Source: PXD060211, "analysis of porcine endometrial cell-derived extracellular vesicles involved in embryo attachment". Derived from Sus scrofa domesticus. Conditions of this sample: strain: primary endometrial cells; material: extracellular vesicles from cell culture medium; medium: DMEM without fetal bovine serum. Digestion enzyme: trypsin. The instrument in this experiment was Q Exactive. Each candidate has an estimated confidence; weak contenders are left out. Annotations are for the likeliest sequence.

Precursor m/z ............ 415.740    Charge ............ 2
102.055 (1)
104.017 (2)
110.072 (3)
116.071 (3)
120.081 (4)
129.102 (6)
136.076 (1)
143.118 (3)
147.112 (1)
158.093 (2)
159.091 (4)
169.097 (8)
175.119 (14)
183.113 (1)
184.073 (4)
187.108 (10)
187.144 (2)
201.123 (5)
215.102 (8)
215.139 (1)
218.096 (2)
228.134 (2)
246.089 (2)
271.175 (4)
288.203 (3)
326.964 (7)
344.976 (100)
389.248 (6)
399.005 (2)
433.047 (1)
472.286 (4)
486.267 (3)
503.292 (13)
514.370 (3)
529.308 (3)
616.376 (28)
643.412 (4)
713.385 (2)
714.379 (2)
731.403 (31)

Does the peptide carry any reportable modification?
Modifications to report: none.

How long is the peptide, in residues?
Its length is 7 residues.

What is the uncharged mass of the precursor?
It is 829.465 Da, since (m/z − 1.00728) × 2 gives that value.

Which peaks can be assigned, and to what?
158.093: y1-NH3, 175.119: y1, 187.108: a2, 187.144: internal-TL-CO, 215.102: b2, 215.139: internal-TL, 228.134: internal-LN, 271.175: y2-NH3, 288.203: y2, 389.248: y3, 486.267: y4-NH3, 503.292: y4, 616.376: y5, 713.385: y6-H2O, 714.379: y6-NH3, 731.403: y6

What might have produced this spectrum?
VDLNTLR
Confidence: 99%
Next best: n/a

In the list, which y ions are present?
y1, y2, y3, y4, y5 and y6.

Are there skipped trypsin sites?
No missed cleavages.

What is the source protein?
MHC class I antigen (PA14, O19240), residues 100 to 106 (shared; other genes: 4).